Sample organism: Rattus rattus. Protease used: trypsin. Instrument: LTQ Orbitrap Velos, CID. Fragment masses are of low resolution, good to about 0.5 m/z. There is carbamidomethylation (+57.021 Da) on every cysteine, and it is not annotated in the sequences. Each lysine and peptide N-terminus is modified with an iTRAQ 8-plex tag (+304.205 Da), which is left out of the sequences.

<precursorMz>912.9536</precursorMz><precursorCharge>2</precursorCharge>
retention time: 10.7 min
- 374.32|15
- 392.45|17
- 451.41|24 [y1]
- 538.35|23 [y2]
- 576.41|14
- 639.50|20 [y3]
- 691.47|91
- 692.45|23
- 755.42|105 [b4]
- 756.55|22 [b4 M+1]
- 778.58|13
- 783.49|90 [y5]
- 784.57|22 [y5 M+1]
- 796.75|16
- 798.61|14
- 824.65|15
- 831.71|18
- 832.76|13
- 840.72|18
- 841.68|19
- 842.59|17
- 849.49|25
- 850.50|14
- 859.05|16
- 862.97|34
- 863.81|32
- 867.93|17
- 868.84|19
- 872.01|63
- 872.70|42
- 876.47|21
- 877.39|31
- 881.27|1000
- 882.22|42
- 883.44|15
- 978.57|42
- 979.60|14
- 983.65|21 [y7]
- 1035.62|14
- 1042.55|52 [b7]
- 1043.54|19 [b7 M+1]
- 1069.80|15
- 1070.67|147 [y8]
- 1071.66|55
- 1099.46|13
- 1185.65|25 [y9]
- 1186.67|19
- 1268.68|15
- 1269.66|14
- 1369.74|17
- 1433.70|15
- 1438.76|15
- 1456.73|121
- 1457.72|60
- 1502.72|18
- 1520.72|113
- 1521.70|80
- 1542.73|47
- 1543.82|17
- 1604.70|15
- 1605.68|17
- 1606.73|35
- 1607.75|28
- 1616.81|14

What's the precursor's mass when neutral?
1823.893 Da; that is (m/z − 1.00728) times 2.

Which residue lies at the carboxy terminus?
Lysine (K).

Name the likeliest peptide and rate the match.
STM[Oxidation]DSAEGSTSK
Confidence: 99%

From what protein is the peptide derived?
Coiled coil domain containing 88A (Ccdc88a, A0ABK0LW68, Rattus norvegicus), residues 481 to 492.